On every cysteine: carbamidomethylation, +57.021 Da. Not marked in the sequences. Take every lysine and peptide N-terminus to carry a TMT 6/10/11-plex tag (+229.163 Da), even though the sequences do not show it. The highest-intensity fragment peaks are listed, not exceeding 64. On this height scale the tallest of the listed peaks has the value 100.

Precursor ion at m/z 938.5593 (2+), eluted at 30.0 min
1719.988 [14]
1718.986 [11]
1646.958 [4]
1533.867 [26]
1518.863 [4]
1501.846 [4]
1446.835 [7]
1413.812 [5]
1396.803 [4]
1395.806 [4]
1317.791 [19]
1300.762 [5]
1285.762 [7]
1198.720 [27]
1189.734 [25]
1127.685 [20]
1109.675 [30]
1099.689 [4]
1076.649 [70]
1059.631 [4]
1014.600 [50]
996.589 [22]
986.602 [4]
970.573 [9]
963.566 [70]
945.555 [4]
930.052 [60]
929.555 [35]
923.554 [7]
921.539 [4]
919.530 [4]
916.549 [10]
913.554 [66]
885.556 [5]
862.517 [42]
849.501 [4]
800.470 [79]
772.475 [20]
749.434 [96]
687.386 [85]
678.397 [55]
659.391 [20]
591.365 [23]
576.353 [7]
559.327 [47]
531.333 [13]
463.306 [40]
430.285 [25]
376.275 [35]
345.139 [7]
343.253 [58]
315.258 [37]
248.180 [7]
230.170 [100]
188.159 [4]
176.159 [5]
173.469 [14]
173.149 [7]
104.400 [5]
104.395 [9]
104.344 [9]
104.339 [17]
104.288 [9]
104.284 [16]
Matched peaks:
230.170,tag ion
749.434,y5
687.386,b4
800.470,b5
963.566,y7
1076.649,y8
913.554,b6
930.052,parent-NH3²⁺
343.253,b1
678.397,y4
1014.600,b7
559.327,b3
862.517,y6
463.306,y2
315.258,a1
376.275,y1
929.555,parent-H2O²⁺
1109.675,b8-H2O
1198.720,b9
1533.867,y12
430.285,b2
1189.734,y9
591.365,y3
996.589,b7-H2O
1127.685,b8
772.475,a5
659.391,a4
1317.791,y10
531.333,a3
1285.762,b10
1446.835,y11
345.139,int. SEQ
885.556,a6
1413.812,b11
1300.762,y10-NH3
1396.803,b11-H2O iso1
1395.806,b11-H2O
945.555,y7-H2O
1099.689,a8
986.602,a7
1059.631,y8-NH3
Putative IDs:
1) ISEQILTIASQSK	0.99
Monoisotopic mass: 1875.1083 Da
Explained intensity: 88%
Source protein: MIF4G domain-containing protein (CTHT_0071550, G0SFP0)
Organism: Chaetomium thermophilum
Measured neutral mass: 1875.104 Da
Stretches of unproven order: none

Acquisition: The specimen is from Thermochaetoides thermophila. Recorded for this sample: strain: CGMCC 3.17990; material: mycelium; medium: CCM medium; time: 3 days growth; temperature: 30, 50 and 55 °C mixed in one TMT set; fraction: 18. Enzyme: trypsin. MS/MS on Q Exactive Plus, fragmentation by HCD.